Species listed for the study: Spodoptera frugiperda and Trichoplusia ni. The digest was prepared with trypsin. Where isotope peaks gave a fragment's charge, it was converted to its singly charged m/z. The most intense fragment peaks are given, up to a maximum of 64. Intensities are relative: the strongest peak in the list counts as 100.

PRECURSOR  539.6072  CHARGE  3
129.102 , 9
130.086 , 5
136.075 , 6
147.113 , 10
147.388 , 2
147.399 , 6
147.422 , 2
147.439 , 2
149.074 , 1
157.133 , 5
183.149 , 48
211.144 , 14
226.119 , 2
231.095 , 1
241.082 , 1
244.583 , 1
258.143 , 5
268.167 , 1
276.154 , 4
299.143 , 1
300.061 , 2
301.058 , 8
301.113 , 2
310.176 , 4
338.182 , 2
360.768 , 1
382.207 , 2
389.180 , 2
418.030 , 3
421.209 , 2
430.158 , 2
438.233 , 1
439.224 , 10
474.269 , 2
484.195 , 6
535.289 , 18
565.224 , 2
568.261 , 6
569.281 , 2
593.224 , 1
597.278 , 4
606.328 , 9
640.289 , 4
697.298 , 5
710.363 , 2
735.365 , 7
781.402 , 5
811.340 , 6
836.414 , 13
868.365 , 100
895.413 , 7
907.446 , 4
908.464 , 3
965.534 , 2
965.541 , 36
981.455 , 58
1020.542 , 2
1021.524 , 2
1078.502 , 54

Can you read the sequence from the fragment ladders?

The neutral mass of the precursor (m/z 539.6072, 3+) is 1615.800 Da.

y ladder as read from the C-terminus, with water plus a proton (19.018) as the base:
y1 147.113: +128.095 = K
y2 310.176: +163.063 = Y
y3 438.233: +128.057 = Q
y4 535.289: +97.056 = P
y5 606.328: +71.039 = A
y6 735.365: +129.037 = E
y7 836.414: +101.049 = T
y8 907.446: +71.032 = A
y9 1020.542: +113.096 = L/I
From: last y ion; to: whole peptide (MH+); difference: 596.27 = a gap, left open

We read the b series from the N-terminus, starting from a proton (1.007):
b(n) 484.195: +483.188 = a gap, left open
b(n) 597.278: +113.083 = L/I
b(n) 710.363: +113.085 = L/I
b(n) 781.402: +71.039 = A

These steps get as far as [483.188]LLATEAPQYK, leaving the gaps open. Mass does not tell L from I, so L stands for either.

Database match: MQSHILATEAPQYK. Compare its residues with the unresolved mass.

483.188 = MQSH (calculated 483.190)
Its calculated mass is 1615.803 Da, and the precursor gives 1615.800.

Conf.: high, 99%
Fragment assignments: 147.113 is y1; 310.176 is y2; 438.233 is y3; 535.289 is y4; 606.328 is y5; 735.365 is y6; 836.414 is y7; 907.446 is y8; 1020.542 is y9; 484.195 is b4; 597.278 is b5; 299.143 is b5(2+); 710.363 is b6; 781.402 is b7; 129.102 is y1-H2O; 130.086 is y1-NH3; 421.209 is y3-NH3; 136.075 is Y immonium